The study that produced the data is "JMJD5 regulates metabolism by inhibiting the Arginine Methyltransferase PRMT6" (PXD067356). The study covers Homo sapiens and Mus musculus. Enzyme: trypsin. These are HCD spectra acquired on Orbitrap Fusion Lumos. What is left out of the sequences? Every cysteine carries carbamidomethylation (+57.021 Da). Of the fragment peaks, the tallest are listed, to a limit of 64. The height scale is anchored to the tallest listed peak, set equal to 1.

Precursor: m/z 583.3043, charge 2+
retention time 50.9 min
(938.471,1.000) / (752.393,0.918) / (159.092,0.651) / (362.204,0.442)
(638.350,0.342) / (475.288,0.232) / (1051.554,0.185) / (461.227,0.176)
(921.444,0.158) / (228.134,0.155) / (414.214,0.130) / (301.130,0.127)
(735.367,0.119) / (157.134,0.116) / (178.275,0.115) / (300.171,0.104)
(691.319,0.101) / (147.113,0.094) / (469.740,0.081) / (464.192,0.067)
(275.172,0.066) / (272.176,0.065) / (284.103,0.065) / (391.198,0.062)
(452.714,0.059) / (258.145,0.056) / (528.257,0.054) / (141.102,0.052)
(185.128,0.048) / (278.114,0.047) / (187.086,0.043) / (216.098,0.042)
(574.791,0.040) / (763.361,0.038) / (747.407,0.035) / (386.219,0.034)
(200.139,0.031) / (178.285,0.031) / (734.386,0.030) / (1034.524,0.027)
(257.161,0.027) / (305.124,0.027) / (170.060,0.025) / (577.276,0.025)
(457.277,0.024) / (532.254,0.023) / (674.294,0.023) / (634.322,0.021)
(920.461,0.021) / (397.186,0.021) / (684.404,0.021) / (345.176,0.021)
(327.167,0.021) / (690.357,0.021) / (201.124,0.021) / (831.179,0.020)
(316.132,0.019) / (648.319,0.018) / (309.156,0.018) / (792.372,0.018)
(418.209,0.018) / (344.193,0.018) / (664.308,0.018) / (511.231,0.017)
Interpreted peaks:
- y1 +K, 147.113
- y2 +Q, 275.172
- y3 +S, 362.204
- y4 +L, 475.288
- y5 +Y, 638.350
- y6 +N, 752.393
- y7 +W, 938.471
- y7++, 469.740
- y8 +L, 1051.554
- b2 +[+43.0058]-AL, 228.134
- b3 +W, 414.214
- b4 +N, 528.257
- b5 +Y, 691.319
- y2-H2O, 257.161
- y2-NH3, 258.145
- y3-H2O, 344.193
- y3-NH3, 345.176
- y4-H2O, 457.277
- y6-H2O, 734.386
- y6-NH3, 735.367
- y7-H2O, 920.461
- y7-NH3, 921.444
- y7-NH3++, 461.227
- y8-NH3, 1034.524
- b4-NH3, 511.231
- b5-NH3, 674.294
- a2, 200.139
- a3, 386.219
- precursor-NH3++, 574.791
- internal-LS, 201.124
- internal-SQ, 216.098
- internal-LW-CO, 272.176
- internal-NY, 278.114
- internal-LW, 300.171
- internal-WN, 301.130
- internal-NYL, 391.198
- internal-WNY, 464.192
- internal-LWNY, 577.276
- immonium W, 159.092
Best match: [+43.0058]-ALWNYLSQK (likely, 80%)
Measured neutral mass: 1164.594 Da